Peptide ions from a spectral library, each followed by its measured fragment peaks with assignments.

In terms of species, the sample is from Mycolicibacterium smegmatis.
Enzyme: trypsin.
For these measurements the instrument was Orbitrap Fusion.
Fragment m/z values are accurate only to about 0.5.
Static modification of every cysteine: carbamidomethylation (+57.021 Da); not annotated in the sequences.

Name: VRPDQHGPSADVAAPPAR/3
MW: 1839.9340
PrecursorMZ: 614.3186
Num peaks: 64
129.1 16
155.2 4
157.2 3 y1-18
167.1 3
175.1 13 y1
185.2 5
195.1 4
220.8 7 y4^2
223.1 4
224.1 5
235.1 6
238.0 3
239.1 10 b2-17
242.1 4
256.1 10 b2
283.2 3
295.3 4
341.2 7 y7^2
343.3 9 y3
344.7 7
353.4 22 b3
358.1 7
367.4 13 b6^2
371.1 14
395.7 21 b7^2
423.3 13 y4-17
440.3 30 y4
441.3 7 y4 isotope
468.3 24 b4
478.6 13
488.0 12 b9^2
509.4 9
511.4 22 y5
523.1 7
565.4 7 y6-17
581.0 100 b11^2
582.3 50 y6
583.4 7 y6 isotope
596.4 19 b5
616.9 8
630.7 16 b12^2
666.0 17 b13^2
678.6 6
681.4 23 y7
682.4 5 y7 isotope
701.4 5 b14^2
702.5 5
733.4 26 b6
734.3 7 b6 isotope
790.5 10 b7
791.4 11
796.5 19 y8
797.6 7 y8 isotope
798.6 5
867.6 12 y9
868.5 3 y9 isotope
905.4 3
954.5 10 y10
955.4 4 y10 isotope
1051.6 7 y11
1052.6 7
1108.6 11 y12
1109.7 9 y12 isotope
1160.8 4
ID confidence: almost certain

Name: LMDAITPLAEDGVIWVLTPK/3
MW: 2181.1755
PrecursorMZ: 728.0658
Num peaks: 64
129.0 17 y1-18
130.1 18 y1-17
147.1 32 y1
157.1 13
159.1 60 Imm-W
160.1 11
169.1 31
171.3 12
173.0 14 y3^2
175.1 11
183.1 15
185.1 40
187.1 18
197.2 11
199.1 22
211.2 13
215.2 17
217.1 38 a2
244.2 82 y2
245.1 13
272.2 21
282.2 19
284.2 18
286.3 18
300.3 34
301.2 28
345.2 100 y3
355.2 16
360.1 31 b3
373.1 15
383.2 19
401.2 17
411.2 19
431.2 25 b4
440.3 15 y4-18
458.3 25 y4
496.3 15
498.7 21
526.3 14 b5-18
530.4 14
532.3 13
544.3 17 b5
556.3 13
557.3 31 y5
583.5 17
617.5 12
627.4 12
644.6 13
654.3 18
682.4 14
725.3 13 y6-18 or b7-17
743.4 44 y6
744.4 15 y6 isotope
750.4 11
795.5 12
803.3 18
811.5 11
813.5 12 b15^2
856.5 41 y7
857.6 14 y7 isotope
896.5 17
1012.7 18 y9
1127.7 13 y10
1257.7 15
ID confidence: almost certain

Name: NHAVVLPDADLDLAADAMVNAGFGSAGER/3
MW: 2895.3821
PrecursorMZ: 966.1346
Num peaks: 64
171.2 9
175.2 26 y1
185.2 12
201.2 18
213.1 10
229.1 10
252.2 20 b2
258.1 17
284.1 9
300.2 8
323.1 27 b3
326.2 10
344.1 13
361.2 13 y3
371.2 11
399.2 30
415.2 12 y4-17
422.2 30 b4
423.2 9 b4 isotope
432.2 12 y4
459.2 8 b9^2
460.3 8
504.3 8 b5-17
512.2 13
516.7 12
517.4 9
519.2 10 y5
521.3 61 b5
522.4 20 b5 isotope
573.5 17 b11^2
576.3 28 y6
577.3 9 y6 isotope
617.5 11
627.2 43
628.3 15
631.1 45 b12^2
634.4 100 b6
635.4 28 b6 isotope
687.4 22 b13^2
688.2 12
722.7 16
723.5 24
740.4 22
758.7 8 b15^2
780.5 59 y8
781.4 24 y8 isotope
851.5 34 y9 or b17^2
852.5 22
917.6 11
997.5 9
1032.5 29 b10
1033.6 9 b10 isotope
1047.6 13
1064.5 47 y11
1065.6 24 y11 isotope
1066.5 8
1195.5 25 y12
1196.6 21 y12 isotope
1260.7 21 b12
1261.7 14 b12 isotope
1266.6 12 y13
1267.6 12
1381.7 11 y14
1382.6 8 y14 isotope
ID confidence: almost certain

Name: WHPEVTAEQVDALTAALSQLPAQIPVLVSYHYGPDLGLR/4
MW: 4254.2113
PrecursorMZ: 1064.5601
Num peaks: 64
159.1 10 Imm-W
175.1 13 y1
216.2 8
242.2 7
258.2 9
286.2 8
297.1 65
298.1 9
310.2 8
324.1 30 b2
329.3 8
341.2 7
382.3 21
383.2 8
410.2 28
411.3 11
428.3 8
441.2 10
442.1 8
458.2 22 y4
495.3 9
523.3 8
539.6 8
540.8 12
596.2 8
627.3 7
647.0 24 b11^2
670.4 10 y6
682.5 19 b12^2
683.3 8
694.4 11
725.1 10
727.3 12 y7
728.2 9
739.6 10
755.3 9
780.6 28
789.4 12 b14^2
816.1 21
825.1 10 b15^2
840.8 8
843.8 52 y15^2
844.5 11
860.4 9 b16^2
890.4 9 y8
900.4 7 y16^2
916.6 8
952.5 8
964.1 11 y17^2
1027.6 12 y9
1040.5 12
1048.3 100 y19^2
1049.2 21
1058.6 9
1096.0 9
1104.8 25 y20^2
1105.5 9
1160.3 7
1177.6 11 b10
1190.6 8 y10
1212.9 16
1277.6 12 y11
1278.5 8 y11 isotope
1279.9 8
ID confidence: almost certain

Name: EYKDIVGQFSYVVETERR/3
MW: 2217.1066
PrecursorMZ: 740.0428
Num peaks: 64
129.1 88
130.1 13
136.1 37 Imm-Y
137.1 9
147.1 8
159.0 13
166.2 14 y2^2
173.1 17
175.1 35 y1
185.2 15
187.0 8
193.1 34
194.1 8
199.2 10
201.2 13
221.1 16
227.1 8
232.2 14
239.1 10
245.1 8
247.1 9
265.1 20 a2
290.1 10
308.1 10
312.1 9
331.2 10 y2
395.1 9
440.3 11
460.1 8 y3
518.2 23 b4-18 or y13-18^3
519.2 12
536.3 8 b4
541.7 10
561.4 11 y4
569.6 14
591.1 9
622.3 8
631.3 12 b5-18
643.1 29
673.4 11 y5-17
691.4 8
707.0 11
713.6 9
736.0 87 y12^2
737.0 15
777.2 9
785.7 77 y13^2
786.5 26
789.4 8 y6
833.6 14
837.4 8
838.3 8
842.2 80 y14^2
843.0 19
871.4 12
891.5 10
899.7 100 y15^2
900.5 36
954.9 11
957.5 11
964.0 19 y16^2
1058.7 8
1145.6 16
1146.6 9
ID confidence: almost certain

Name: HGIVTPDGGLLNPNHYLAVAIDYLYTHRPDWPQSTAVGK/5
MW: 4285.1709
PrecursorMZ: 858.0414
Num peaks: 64
120.2 20
129.2 32 y1-18
136.2 52 Imm-Y
143.1 19
171.2 28
175.1 23
185.2 20
195.1 44 b2
204.2 27 y2
219.1 24
229.1 23
231.1 19
290.1 23 b3-18
308.2 32 b3
318.2 18
356.1 23
407.3 27 b4
418.2 19
447.1 18
469.2 21
490.2 32
491.3 18
508.3 39 b5
562.3 29 y6
581.8 24
584.5 17
625.3 17
682.2 21
696.3 22
712.0 30
739.6 26
740.5 23
747.1 20
749.8 21 y19^3
770.5 29 y8-17
787.2 27
790.5 43 y14^2
793.4 19
834.4 36 b9
843.7 26 b16^2
868.6 24
872.1 58 y15^2
873.1 39
879.5 46
880.4 23
928.7 25 y16^2
932.5 43
935.7 100 b18^2
936.5 46
947.5 32 b10
964.4 28
978.7 34
1010.1 38 y17^2
1020.7 39 b20^2
1037.5 17
1038.6 32 y27^3
1067.7 52 y18^2
1068.6 30
1070.7 22
1124.8 23
1135.1 32 b22^2
1159.8 23 y20^2
1175.1 36
1276.8 17
ID confidence: almost certain